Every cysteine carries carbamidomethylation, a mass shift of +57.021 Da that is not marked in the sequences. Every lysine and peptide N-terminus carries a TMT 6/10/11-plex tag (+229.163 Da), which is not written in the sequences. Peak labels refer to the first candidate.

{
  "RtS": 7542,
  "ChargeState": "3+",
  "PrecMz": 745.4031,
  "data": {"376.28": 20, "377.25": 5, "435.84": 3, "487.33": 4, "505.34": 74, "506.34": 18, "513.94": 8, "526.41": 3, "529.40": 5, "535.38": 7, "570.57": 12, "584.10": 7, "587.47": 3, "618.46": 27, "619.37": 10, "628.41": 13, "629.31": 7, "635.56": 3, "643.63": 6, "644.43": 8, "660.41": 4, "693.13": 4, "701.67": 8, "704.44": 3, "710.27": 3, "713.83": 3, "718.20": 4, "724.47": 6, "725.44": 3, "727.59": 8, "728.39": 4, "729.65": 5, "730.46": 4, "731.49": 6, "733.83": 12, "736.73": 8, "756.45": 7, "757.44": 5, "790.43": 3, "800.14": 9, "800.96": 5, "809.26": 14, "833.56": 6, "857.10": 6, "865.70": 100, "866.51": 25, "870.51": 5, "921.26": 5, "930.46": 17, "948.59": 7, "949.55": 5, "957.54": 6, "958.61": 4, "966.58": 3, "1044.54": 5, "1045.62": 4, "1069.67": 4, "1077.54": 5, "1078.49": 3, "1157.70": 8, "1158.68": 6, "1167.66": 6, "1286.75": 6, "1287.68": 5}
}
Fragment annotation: 376.28 [y1]; 505.34 [y2]; 618.46 [y3]; 833.56 [y5]; 948.59 [y6]; 1077.54 [y7]; 529.40 [b3]; 628.41 [b4]; 756.45 [b5]; 870.51 [b6]; 957.54 [b7]; 1044.54 [b8]; 1157.70 [b9]; 1286.75 [b10]; 809.26 [b13++]; 865.70 [b14++]; 487.33 [y2-H2O]; 570.57 [b9-H2O++]; 800.14 [b13-H2O++]; 930.46 [b15++ or y6-H2O]; 377.25 [y1 iso1]; 506.34 [y2 iso1]; 619.37 [y3 iso1]; 629.31 [b4 iso1]; 949.55 [y6 iso1]; 958.61 [b7 iso1]; 1045.62 [b8 iso1]; 1078.49 [y7 iso1]; 1158.68 [b9 iso1]; 1287.68 [b10 iso1]
Candidates, best first:
* ADIVQNSSLEDSQIEK, very strong, 99%
Molecular formula: C89[13C]8H162N22[15N]2O35; Explained intensity: 68%; Source protein: Cytochrome b-c1 complex subunit 1, mitochondrial (Uqcrc1, Q9CZ13); Position in protein: 148-163; Species: Mus musculus; Residues the ladder does not order: A1-I3, S12-Q13

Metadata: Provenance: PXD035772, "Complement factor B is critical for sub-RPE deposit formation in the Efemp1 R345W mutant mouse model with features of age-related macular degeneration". Source species: Mus musculus. Peptides were produced with trypsin as the protease. The fragmentation method was CID, and the measurements were made on Orbitrap Fusion Lumos. The fragment scans are low resolution (about ±0.5 m/z).